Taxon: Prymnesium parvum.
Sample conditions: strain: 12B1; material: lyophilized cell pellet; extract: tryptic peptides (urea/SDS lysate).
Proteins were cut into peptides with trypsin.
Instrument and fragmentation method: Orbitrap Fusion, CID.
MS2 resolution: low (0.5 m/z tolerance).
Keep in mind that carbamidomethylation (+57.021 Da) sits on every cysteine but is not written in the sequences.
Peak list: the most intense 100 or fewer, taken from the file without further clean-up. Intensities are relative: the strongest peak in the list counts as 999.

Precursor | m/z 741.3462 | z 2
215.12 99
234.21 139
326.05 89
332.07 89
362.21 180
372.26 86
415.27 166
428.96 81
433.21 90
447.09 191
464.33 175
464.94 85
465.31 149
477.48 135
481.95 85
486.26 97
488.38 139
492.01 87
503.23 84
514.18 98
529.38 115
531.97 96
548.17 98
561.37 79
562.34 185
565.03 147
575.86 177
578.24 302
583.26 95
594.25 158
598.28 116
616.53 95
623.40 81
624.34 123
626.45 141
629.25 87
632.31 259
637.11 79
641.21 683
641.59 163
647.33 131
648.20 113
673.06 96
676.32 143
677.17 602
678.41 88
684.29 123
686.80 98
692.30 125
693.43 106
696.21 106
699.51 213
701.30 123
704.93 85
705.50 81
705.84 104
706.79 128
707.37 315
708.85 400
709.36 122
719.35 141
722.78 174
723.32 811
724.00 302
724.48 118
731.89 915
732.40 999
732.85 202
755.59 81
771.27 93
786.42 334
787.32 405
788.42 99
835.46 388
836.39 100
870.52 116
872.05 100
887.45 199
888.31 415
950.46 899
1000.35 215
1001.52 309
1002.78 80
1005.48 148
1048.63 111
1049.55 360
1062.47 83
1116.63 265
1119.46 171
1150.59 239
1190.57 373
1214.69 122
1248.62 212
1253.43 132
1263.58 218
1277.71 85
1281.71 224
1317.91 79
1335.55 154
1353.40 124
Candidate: AEMTVDKETGWSK
Confidence: almost certain
Elemental formula: C63H100N16O23S
Theoretical neutral mass: 1480.6868 Da
Explained intensity: 34%
Bond coverage: 12 of 12
Species: Prymnesium parvum
Assignments:
y2 234.21
b3 332.07
b4-H2O 415.27
b4 433.21
b5-H2O 514.18
y5-NH3 561.37
y10++ 575.86
y5 578.24
b6-H2O 629.25
y11++ 641.21
b6 647.33
y12++ 705.84
y6 707.37
parent-H2O++ 732.40
y7 835.46
y7 isotope 836.39
b8-NH3 887.45
y8 950.46
b9 1005.48
y9 1049.55
b10 1062.47
y10 1150.59
b11 1248.62
y11-H2O 1263.58
y11 1281.71
b12 1335.55